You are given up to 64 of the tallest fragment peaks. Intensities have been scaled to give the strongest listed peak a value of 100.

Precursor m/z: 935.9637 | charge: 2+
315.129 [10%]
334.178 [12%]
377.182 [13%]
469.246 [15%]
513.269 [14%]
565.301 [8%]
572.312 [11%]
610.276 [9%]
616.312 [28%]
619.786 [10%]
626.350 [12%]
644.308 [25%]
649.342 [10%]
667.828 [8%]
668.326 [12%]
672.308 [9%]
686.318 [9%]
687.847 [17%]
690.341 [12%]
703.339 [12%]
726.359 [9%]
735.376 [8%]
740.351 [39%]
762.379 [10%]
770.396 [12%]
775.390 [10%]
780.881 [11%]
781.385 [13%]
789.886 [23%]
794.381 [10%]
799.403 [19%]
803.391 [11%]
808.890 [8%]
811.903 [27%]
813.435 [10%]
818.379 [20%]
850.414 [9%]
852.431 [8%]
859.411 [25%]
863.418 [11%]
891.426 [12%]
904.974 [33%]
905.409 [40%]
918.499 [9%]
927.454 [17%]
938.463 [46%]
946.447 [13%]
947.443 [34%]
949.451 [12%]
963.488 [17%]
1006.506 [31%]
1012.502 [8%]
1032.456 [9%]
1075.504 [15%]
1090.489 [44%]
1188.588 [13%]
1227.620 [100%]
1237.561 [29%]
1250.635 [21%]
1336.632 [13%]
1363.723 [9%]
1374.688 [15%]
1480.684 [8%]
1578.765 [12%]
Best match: YLGYFPALSPTEVEER, 90%
Formula: C87H127N19O27
Mass error: -1.1 ppm
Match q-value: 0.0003
Peak identities:
| m/z | ion |
|---|---|
| 859.411 | y7 |
| 946.447 | y8 |
| 1227.620 | y11 |
| 1374.688 | y12 |
| 687.847 | y12^2 |
| 334.178 | b3 |
| 644.308 | b5 |
| 794.381 | b7-H2O |
| 616.312 | a5 |
| 927.454 | precursor-NH3^2 |

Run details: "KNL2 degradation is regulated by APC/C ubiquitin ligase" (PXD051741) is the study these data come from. Sample: Arabidopsis thaliana. GS-tagged KNL2 was affinity-purified on IgG magnetic beads from PSB-D cell extracts, separated by SDS-PAGE, and the gel lanes were sliced and digested in-gel with trypsin. Peptides were run on a C18 nanoLC coupled to a maXis plus UHR-QTOF with DDA and CID. Conditions of this sample: extract: IgG bead affinity purification, in-gel tryptic digest. Cleavage enzyme: trypsin. Spectrometer: maXis.